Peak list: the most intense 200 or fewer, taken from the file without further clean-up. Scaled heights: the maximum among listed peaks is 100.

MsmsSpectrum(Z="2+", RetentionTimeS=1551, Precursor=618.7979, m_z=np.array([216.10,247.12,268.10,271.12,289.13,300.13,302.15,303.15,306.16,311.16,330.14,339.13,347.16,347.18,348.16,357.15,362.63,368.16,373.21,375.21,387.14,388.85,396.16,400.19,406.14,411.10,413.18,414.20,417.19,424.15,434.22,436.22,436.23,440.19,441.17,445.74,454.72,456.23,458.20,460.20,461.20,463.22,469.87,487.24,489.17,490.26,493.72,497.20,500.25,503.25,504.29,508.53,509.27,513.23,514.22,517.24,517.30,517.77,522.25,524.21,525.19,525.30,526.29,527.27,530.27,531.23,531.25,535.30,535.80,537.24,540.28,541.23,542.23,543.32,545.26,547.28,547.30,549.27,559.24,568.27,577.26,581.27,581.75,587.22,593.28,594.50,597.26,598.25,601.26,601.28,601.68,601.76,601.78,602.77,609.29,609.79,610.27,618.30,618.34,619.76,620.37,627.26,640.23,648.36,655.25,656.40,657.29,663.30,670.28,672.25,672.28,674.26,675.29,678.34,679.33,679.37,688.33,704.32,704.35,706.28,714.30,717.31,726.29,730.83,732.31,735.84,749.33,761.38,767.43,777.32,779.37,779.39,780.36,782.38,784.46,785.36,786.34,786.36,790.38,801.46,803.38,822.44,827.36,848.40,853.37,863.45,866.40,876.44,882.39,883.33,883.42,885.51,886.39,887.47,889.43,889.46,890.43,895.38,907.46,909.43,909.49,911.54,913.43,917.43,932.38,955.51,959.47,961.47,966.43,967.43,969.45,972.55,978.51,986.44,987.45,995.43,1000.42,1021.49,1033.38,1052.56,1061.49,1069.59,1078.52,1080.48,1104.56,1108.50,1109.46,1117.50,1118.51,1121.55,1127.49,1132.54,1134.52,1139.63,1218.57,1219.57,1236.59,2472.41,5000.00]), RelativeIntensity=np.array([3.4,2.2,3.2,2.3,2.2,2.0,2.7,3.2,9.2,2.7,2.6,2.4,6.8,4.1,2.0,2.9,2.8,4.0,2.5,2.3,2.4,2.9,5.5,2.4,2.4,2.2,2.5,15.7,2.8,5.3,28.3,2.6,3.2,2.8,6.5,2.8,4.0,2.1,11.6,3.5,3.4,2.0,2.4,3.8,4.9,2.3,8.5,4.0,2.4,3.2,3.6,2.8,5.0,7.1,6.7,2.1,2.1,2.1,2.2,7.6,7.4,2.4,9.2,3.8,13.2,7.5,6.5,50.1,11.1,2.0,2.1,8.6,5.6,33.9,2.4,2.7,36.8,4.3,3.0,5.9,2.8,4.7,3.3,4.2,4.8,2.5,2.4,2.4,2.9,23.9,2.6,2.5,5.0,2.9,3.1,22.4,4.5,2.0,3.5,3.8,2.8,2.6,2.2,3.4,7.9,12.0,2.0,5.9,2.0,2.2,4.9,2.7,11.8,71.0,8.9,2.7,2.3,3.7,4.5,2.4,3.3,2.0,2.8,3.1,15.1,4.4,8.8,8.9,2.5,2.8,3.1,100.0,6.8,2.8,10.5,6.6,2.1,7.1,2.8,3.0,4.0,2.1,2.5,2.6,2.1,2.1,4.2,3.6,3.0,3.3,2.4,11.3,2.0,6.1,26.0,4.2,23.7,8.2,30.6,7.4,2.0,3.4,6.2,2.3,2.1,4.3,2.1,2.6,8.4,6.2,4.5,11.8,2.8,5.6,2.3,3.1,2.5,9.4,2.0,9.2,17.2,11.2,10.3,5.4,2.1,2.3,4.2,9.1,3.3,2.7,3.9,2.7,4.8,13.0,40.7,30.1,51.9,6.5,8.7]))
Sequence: TGGNQTMLQMR
Est. probability: 0.99
Molecular formula: C48H85N17O17S2; Matched intensity: 39%; Neutral mass: 1235.581 Da; Order not shown by the fragments: M10-R11
Ions assigned: b3 (216.10) | y2-NH3 (289.13) | internal-GNQ (300.13) | a4 (302.15) | y2 (306.16) | b4 (330.14) | internal-GGNQ (357.15) | y3-NH3 (417.19) | y3 (434.22) | b5-H2O (440.19) | b5-NH3 (441.17) | b5 (458.20) | y4-NH3 (530.27) | y9-NH3^2 (531.25) | b6-H2O (541.23) | b6-H2O M+1 (542.23) | y4 (547.30) | b6 (559.24) | y10^2 (568.27) | p-H2O^2 (609.79) | b7-H2O (672.28) | y5 (678.34) | y6-H2O (761.38) | y6 (779.39) | b8-H2O (785.36) | b8-NH3 (786.34) | b8 (803.38) | y7-H2O (889.43) | y7-H2O M+1 (890.43) | y7 (907.46) | b9-H2O (913.43) | y8 (1021.49) | y9-NH3 (1061.49) | y9 (1078.52) | p (1236.59)

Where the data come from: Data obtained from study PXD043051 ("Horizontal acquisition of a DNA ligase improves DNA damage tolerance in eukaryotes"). Species: Adineta vaga. Conditions of this sample: material: whole animal soluble protein extract. The peptides come from proteins digested with trypsin. The mass spectrometer used for acquisition was timsTOF Pro.